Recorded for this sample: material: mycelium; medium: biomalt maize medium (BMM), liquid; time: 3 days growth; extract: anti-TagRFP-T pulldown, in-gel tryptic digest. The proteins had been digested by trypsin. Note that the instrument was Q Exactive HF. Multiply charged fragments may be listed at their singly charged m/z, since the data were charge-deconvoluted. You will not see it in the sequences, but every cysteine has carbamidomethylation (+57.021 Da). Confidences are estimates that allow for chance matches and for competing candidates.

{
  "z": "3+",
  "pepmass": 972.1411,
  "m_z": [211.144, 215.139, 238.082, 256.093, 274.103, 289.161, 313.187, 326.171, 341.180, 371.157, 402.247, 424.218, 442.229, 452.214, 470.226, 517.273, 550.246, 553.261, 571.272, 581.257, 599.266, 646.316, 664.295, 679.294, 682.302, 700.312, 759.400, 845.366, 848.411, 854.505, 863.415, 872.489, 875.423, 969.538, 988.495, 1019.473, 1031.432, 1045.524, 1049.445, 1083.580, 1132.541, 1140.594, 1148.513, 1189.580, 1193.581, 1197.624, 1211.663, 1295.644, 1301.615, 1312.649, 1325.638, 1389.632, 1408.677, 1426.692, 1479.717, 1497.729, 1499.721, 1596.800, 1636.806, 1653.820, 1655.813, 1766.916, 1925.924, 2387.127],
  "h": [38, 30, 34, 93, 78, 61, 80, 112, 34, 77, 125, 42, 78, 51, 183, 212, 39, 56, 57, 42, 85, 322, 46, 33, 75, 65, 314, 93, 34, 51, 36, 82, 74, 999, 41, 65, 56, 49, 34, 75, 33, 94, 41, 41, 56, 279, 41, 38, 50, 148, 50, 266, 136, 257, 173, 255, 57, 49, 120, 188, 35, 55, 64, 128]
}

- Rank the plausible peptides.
  (+42.01)-SSGPVETYEGVIGVANDGGNPLLEDLNR (confidence 99%)

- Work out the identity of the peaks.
  969.538: y8, 646.316: y5, 759.400: y6, 1197.624: y11, 1426.692: y13, 1497.729: y14, 517.273: y4, 1653.820: y16, 470.226: b5, 1479.717: y14-H2O, 1312.649: y12, 1408.677: y13-H2O, 402.247: y3, 1636.806: y16-NH3, 326.171: int(PVE), 1140.594: y10, 845.366: b8-H2O, 256.093: b3-H2O, 599.266: b6, 872.489: y7, 274.103: b3, 442.229: a5, 371.157: b4, 1083.580: y9, 682.302: b7-H2O, 700.312: b7, 289.161: y2, 571.272: a6, 1031.432: b10-H2O, 1766.916: y17, 452.214: b5-H2O, 1596.800: y15, 581.257: b6-H2O, 1148.513: b11, 211.144: int(PL), 1049.445: b10, 341.180: int(SGPV)

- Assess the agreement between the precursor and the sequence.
  A theoretical m/z of 972.1403 puts the error at +0.8 ppm.

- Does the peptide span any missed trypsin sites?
  Zero.

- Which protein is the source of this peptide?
  Ammonium transporter (SMACR_02744, A0A8S9A388), residues 2 to 29.

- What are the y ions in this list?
  y2, y3, y4, y5, y6, y7, y8, y9, y10, y11, y12, y13, y14, y15, y16 and y17.